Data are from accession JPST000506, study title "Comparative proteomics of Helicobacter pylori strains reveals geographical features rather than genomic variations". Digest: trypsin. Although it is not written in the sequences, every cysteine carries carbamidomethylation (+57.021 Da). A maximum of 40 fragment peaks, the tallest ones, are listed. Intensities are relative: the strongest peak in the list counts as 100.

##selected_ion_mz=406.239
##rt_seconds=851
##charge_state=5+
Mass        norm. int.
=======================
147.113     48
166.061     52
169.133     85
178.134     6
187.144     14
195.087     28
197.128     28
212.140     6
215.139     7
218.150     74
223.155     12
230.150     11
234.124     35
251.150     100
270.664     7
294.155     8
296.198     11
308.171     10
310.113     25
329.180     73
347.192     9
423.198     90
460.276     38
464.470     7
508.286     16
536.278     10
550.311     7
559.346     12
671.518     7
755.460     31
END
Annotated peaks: 147.113 is y1 | 218.150 is y2 | 347.192 is y3 | 460.276 is y4 | 559.346 is y5 | 755.460 is y7 | 251.150 is b2 | 308.171 is b3 | 423.198 is b4 | 536.278 is b5 | 329.180 is y3-H2O | 223.155 is a2 | 508.286 is a5 | 169.133 is int(PV-CO) | 187.144 is int(LT-CO) | 195.087 is int(HG) | 197.128 is int(PV) | 212.140 is int(TK-H2O) | 215.139 is int(LT) | 230.150 is int(TK) | 294.155 is int(HGV) | 296.198 is int(PVV) | 310.113 is int(HGD)
Putative peptide: IHGDLTLHGVTKPVVLEAK [near certain, 99%]
Mods: none | Calculated mass: 2026.1575 Da | Explained intensity: 86% | Backbone bonds with an ion: 10 of 18 | Observed mass: 2026.159 Da | Order taken from the database: I1-H2, T6-K12, P13-V14